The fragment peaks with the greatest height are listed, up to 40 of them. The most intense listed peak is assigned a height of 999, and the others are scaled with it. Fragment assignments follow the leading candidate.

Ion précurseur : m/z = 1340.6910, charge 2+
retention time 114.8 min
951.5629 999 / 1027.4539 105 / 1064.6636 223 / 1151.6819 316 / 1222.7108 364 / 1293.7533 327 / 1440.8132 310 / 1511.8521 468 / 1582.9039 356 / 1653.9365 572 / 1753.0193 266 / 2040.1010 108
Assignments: 951.5629 = y9+, 1027.4539 = b10+, 1064.6636 = y10+, 1151.6819 = y11+, 1222.7108 = y12+, 1293.7533 = y13+, 1440.8132 = y14+, 1511.8521 = y15+, 1582.9039 = y16+, 1653.9365 = y17+, 1753.0193 = y18+, 2040.1010 = y21+
Proposed sequence: SSTTTYESAVAAAFAASLPTPSPLIAR - 0.90
Modifications: none; Calculated monoisotopic mass: 2679.3756 Da; Matched intensity: 100%; Backbone bonds with an ion: 11 of 26; Observed mass: 2679.367 Da; Order taken from the database: S1-Y6, E7-A9, P19-R27

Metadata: The sample under study is from Microbacterium sp. For digestion, trypsin was used. The data come from Q Exactive HF.